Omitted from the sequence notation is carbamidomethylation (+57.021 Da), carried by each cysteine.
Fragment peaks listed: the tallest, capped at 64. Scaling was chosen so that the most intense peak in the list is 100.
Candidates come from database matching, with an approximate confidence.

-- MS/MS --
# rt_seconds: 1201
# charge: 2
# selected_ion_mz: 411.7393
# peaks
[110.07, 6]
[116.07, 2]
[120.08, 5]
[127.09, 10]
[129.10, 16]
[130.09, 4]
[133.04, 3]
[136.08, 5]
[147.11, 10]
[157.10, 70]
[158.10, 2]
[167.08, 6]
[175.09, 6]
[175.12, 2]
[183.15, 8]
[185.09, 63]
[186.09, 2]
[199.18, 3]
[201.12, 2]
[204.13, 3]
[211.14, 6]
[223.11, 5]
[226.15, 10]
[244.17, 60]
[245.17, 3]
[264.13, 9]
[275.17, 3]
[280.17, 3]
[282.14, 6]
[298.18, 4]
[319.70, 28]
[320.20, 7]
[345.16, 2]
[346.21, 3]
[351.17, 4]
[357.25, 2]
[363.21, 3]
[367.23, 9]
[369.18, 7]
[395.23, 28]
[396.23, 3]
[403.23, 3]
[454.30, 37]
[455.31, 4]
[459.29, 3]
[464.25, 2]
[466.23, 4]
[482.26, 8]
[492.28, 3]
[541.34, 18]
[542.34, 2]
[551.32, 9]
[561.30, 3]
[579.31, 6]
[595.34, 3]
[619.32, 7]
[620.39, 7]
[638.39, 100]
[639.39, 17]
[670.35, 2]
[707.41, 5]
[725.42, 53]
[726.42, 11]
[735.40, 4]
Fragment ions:
| m/z | ion |
|---|---|
| 129.10 | y1-H2O |
| 147.11 | y1 |
| 157.10 | a2 |
| 167.08 | b2-H2O |
| 185.09 | b2 |
| 226.15 | y2-H2O |
| 244.17 | y2 or a3 |
| 351.17 | b4-H2O |
| 369.18 | b4 |
| 454.30 | y4 |
| 455.31 | y4 isotope |
| 464.25 | b5-H2O |
| 482.26 | b5 |
| 551.32 | y5 |
| 561.30 | b6-H2O |
| 579.31 | b6 |
| 620.39 | y6-H2O |
| 638.39 | y6 |
| 639.39 | y6 isotope |
Best match: LASPLPPQ - 80%; LAPSLPPQ - 15%
The order of two neighbouring residues is in doubt.
Measured neutral mass: 821.464 Da

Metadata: Sample details: run type: standard; material: synthetic tryptic peptide pool. MS instrument: Orbitrap Fusion ETD | fragmentation: HCD. Fragments were measured at unit resolution, so match them within 0.5 m/z. No biological sample was used; the peptides were synthesised.